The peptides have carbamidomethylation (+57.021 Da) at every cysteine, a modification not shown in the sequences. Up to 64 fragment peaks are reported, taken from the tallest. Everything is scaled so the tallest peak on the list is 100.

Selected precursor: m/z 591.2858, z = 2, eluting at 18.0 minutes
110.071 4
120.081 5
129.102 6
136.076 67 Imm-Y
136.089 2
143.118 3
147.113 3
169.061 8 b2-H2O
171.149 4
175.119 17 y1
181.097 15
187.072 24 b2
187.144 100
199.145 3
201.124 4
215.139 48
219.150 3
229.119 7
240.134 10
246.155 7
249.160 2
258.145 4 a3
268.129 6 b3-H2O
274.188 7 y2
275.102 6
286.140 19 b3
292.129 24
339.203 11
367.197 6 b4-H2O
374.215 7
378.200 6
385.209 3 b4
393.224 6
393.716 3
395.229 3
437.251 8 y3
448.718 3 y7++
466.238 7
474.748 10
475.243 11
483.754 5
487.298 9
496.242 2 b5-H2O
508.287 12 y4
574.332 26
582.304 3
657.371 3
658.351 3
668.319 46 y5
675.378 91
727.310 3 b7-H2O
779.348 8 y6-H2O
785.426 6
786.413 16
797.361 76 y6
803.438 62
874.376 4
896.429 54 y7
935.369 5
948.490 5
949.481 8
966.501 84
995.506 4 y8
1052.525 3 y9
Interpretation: EGVVECAYVR
ID confidence: confident
Runners-up: n/a
Modified residues: only the fixed ones | Monoisotopic mass: 1180.5547 Da | Precursor mass error: +2.0 ppm | Share of listed intensity explained: 37% | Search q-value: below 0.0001 | Source protein: Malate dehydrogenase (F2P81_001675, A0A2U9AZG3) | Protein positions: 269-278 | Order not fixed by the main ion series: none

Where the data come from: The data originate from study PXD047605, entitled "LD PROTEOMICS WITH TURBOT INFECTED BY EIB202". Sample source (organism): Scophthalmus maximus. The sample: material: liver lipid droplets; time: 48 hours post-injection; treatment: PBS injection (control). Digest: trypsin. The instrument in this experiment was Q Exactive HF; ions were fragmented by HCD.